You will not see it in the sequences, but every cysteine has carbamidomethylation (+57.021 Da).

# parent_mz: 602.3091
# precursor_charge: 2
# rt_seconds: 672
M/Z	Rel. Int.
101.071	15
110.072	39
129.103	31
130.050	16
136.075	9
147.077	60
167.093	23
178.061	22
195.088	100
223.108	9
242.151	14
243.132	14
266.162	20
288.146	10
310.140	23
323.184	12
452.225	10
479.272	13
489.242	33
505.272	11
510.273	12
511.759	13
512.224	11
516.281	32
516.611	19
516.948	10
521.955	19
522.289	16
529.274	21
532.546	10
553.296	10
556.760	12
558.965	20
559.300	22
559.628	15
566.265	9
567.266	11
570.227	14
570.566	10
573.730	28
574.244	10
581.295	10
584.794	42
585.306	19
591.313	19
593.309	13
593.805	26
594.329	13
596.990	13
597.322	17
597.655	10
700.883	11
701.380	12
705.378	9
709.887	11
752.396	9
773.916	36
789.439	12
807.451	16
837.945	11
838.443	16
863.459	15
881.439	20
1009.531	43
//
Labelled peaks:
- 147.077: y1
- 310.140: y2
- 752.396: y6
- 881.439: y7
- 1009.531: y8
- 505.272: y8(2+)
- 195.088: b2
- 323.184: b3
- 452.225: b4
- 566.265: b5
- 807.451: b7
- 529.274: b9(2+)
- 130.050: y1-NH3
- 789.439: b7-H2O
- 167.093: a2
- 593.309: precursor-H2O(2+)
- 101.071: imm. Q
- 110.072: imm. H
- 136.075: imm. Y
Suggested sequence: GHKENKISYQ
Match probability: 0.99
Calculated mass: 1202.6044 Da | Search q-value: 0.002 | Protein: Semenogelin-2 (SEMG2, Q02383) | Protein's organism: Homo sapiens | Neutral mass: 1202.604 Da | Cleavage: one end was not made by the enzyme | Residues the ladder does not order: G1-H2, K6-I7

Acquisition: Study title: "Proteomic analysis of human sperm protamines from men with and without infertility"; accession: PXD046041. Origin (species): Homo sapiens. Conditions of this sample: material: sperm; extract: acid-extracted protamines, gel bands of protamine 1 and 2. Enzyme: chymotrypsin. Mass spectrometer used: Orbitrap Fusion Lumos.